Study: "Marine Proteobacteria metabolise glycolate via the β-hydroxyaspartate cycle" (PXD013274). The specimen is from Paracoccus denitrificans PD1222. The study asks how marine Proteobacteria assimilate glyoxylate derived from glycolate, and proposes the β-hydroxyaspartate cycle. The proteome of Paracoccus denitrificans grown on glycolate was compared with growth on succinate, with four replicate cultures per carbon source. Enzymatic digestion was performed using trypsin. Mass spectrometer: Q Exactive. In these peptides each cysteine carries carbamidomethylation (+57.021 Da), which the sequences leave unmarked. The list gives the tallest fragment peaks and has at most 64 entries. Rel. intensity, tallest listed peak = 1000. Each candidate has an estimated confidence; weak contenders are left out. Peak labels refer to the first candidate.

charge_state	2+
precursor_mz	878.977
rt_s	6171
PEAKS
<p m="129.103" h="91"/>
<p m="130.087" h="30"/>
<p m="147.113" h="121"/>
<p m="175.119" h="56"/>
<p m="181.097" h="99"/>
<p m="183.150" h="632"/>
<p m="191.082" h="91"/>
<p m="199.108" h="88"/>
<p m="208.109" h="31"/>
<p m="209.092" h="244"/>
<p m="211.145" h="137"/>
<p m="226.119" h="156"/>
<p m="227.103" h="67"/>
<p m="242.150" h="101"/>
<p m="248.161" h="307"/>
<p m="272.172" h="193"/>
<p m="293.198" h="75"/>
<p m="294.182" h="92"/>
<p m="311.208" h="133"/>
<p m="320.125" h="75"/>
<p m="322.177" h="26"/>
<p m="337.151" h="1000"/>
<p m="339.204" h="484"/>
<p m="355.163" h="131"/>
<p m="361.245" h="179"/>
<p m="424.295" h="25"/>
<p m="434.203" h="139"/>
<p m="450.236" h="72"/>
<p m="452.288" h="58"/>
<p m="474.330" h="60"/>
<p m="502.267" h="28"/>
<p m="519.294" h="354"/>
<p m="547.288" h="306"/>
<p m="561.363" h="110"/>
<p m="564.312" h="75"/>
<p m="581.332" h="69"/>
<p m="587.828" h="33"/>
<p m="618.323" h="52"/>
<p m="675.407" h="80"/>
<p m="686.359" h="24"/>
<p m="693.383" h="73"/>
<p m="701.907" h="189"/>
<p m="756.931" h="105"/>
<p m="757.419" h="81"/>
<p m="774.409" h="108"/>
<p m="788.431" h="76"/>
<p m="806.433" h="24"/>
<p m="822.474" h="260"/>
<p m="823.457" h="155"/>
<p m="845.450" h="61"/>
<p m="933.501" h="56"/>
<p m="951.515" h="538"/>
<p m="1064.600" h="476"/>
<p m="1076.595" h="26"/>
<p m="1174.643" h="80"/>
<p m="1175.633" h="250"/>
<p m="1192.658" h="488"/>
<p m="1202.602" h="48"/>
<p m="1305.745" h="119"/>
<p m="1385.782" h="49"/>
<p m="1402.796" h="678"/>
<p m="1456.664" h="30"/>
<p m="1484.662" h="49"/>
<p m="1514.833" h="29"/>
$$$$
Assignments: 147.113 (y1+ +K); 248.161 (y2+ +T); 361.245 (y3+ +L); 474.330 (y4+ +L); 561.363 (y5+ +S); 675.407 (y6+ +N); 822.474 (y7+ +F); 951.515 (y8+ +E); 1064.600 (y9+ +I); 1192.658 (y10+ +Q); 1305.745 (y11+ +I); 1402.796 (y12+ +P); 701.907 (y12++); 227.103 (b2+ +EP); 355.163 (b3+ +Q); 129.103 (y1-H2O+); 130.087 (y1-NH3+); 933.501 (y8-H2O+); 1174.643 (y10-H2O+); 1175.633 (y10-NH3+); 587.828 (y10-H2O++); 1385.782 (y12-NH3+); 693.383 (y12-NH3++); 756.931 (y13-H2O++); 757.419 (y13-NH3++); 209.092 (b2-H2O+); 337.151 (b3-H2O+); 434.203 (b4-H2O+); 547.288 (b5-H2O+); 788.431 (b7-H2O+); 199.108 (a2+); 183.150 (int PI-CO); 211.145 (int PI); 226.119 (int PQ); 242.150 (int IQ); 339.204 (int QPI); 452.288 (int PIQI); 564.312 (int PQPIQ); 581.332 (int PIQIE)
Peptide call: EPQPIQIEFNSLLTK (confidence 0.99)
Chemical formula: C80H129N19O25; Matched intensity: 81%; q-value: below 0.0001; Residues whose order the peaks leave open: E1-P2